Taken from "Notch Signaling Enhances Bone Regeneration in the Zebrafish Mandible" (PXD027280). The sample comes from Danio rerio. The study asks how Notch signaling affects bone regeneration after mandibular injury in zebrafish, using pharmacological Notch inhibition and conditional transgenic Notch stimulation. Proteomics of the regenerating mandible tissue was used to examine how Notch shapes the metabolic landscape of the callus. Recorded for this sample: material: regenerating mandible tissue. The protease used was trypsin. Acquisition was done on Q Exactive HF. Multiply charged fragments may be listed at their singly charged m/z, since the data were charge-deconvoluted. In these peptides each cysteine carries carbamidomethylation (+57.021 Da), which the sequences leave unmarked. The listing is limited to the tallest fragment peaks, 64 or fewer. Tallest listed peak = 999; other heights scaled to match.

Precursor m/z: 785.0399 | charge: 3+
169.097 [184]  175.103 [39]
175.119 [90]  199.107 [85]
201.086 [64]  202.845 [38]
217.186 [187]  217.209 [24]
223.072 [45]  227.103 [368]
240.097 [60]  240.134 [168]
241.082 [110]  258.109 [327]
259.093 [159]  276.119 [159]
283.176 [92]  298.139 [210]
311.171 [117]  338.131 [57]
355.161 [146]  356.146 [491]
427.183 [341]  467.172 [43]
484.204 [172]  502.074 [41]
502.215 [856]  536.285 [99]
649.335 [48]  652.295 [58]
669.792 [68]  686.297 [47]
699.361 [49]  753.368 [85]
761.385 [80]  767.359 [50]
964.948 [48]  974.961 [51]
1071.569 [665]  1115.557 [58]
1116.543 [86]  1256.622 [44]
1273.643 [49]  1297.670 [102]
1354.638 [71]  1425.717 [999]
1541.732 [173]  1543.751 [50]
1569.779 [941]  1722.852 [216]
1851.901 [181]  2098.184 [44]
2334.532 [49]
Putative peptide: APAAPNRPPAQPEQPAEEPEEQ
Assignment confidence: very likely, 90%
PTMs: none
Calculated monoisotopic mass: 2352.0982 Da
Share of listed intensity explained: 71%
Source protein: Protein sel-1 homolog 1 (sel1l, Q5RIK6)
Location: 755-776
Peak identities:
169.097 [184](b2)  175.103 [39](?)
175.119 [90](?)  199.107 [85](internal PE-CO)
201.086 [64](internal AE)  202.845 [38](?)
217.186 [187](?)  217.209 [24](?)
223.072 [45](?)  227.103 [368](internal PE)
240.097 [60](?)  240.134 [168](b3)
241.082 [110](?)  258.109 [327](y2-H2O)
259.093 [159](y2-NH3)  276.119 [159](y2)
283.176 [92](a4)  298.139 [210](internal PAE)
311.171 [117](b4)  338.131 [57](internal EEP-H2O)
355.161 [146](internal QPE)  356.146 [491](internal EEP)
427.183 [341](internal PAEE)  467.172 [43](?)
484.204 [172](y4-H2O)  502.074 [41](?)
502.215 [856](y4)  536.285 [99](b11^2)
649.335 [48](b13^2)  652.295 [58](internal PEQPAE)
669.792 [68](?)  686.297 [47](?)
699.361 [49](?)  753.368 [85](b15-NH3^2)
761.385 [80](?)  767.359 [50](?)
964.948 [48](?)  974.961 [51](?)
1071.569 [665](b11)  1115.557 [58](?)
1116.543 [86](?)  1256.622 [44](?)
1273.643 [49](?)  1297.670 [102](b13)
1354.638 [71](?)  1425.717 [999](b14)
1541.732 [173](?)  1543.751 [50](?)
1569.779 [941](?)  1722.852 [216](b17)
1851.901 [181](b18)  2098.184 [44](?)
2334.532 [49](?)